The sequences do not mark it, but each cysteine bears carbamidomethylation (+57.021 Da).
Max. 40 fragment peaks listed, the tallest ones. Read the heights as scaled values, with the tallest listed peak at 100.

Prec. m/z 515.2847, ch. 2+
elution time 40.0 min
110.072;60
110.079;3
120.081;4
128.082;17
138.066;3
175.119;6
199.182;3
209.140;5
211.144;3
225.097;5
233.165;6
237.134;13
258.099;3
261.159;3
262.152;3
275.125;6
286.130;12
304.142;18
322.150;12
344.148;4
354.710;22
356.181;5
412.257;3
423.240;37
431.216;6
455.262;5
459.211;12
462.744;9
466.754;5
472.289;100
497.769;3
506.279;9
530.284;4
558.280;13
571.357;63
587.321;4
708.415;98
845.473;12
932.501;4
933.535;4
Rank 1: PSHHVPLSR
Conf.: firm, 99%
Modified residues: none | Monoisotopic mass: 1028.5516 Da | Mass error: +3.2 ppm | Cleavages seen: 7 of 8 | Source protein: Protein MEMO1 (MEMO1, Q9Y316) | Precursor neutral mass: 1028.555 Da | Order taken from the database: P6-L7
Annotation:
110.072 → H immonium
175.119 → y1
209.140 → int(HV-CO)
211.144 → int(PL)
225.097 → int(SH)
237.134 → int(HV)
262.152 → y2
275.125 → int(HH)
304.142 → b3-H2O
322.150 → b3
354.710 → y6(2+)
423.240 → y7(2+)
431.216 → a4
455.262 → y4-NH3
459.211 → b4
466.754 → y8(2+)
472.289 → y4
506.279 → precursor-H2O(2+)
530.284 → a5
558.280 → b5
571.357 → y5
708.415 → y6
845.473 → y7
932.501 → y8

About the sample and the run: Organism of origin: Homo sapiens. Peptide fragmentation: HCD.